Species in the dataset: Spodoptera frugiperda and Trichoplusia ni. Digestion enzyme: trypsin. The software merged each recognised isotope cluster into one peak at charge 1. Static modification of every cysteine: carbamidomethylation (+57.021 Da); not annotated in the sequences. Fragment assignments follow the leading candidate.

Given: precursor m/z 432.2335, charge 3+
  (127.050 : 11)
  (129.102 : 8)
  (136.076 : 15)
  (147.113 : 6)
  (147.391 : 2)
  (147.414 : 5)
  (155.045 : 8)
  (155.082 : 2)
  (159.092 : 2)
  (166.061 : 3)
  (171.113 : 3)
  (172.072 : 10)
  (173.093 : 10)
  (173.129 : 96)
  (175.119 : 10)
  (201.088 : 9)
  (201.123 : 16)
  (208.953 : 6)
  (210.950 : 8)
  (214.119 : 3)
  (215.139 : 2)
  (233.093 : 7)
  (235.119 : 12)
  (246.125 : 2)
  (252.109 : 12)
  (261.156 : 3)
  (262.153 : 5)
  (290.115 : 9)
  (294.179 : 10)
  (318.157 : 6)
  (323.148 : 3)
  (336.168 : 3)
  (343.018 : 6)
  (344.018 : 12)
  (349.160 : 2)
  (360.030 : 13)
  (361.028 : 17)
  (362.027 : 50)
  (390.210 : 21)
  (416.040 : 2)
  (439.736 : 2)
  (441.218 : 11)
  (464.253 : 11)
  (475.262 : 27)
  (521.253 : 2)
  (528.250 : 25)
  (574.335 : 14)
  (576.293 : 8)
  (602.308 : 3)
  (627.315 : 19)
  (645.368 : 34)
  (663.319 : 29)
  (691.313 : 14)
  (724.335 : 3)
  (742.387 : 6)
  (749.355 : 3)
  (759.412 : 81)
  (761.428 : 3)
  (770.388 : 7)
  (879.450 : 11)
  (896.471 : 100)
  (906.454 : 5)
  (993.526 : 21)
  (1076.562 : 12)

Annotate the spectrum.
896.471: y8
173.129: a2
759.412: y7
645.368: y6
475.262: y4
993.526: y9
201.123: b2
574.335: y5
1076.562: y10-H2O
252.109: internal HN
235.119: internal PH
879.450: y8-NH3
175.119: y1
742.387: y7-NH3
318.157: internal TPH-H2O
262.153: y2
214.119: internal VN
336.168: internal TPH
323.148: internal HNA
171.113: internal AV
349.160: internal PHN
439.736: y8-H2O++

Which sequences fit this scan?
TVTPHNAVNVSR 99%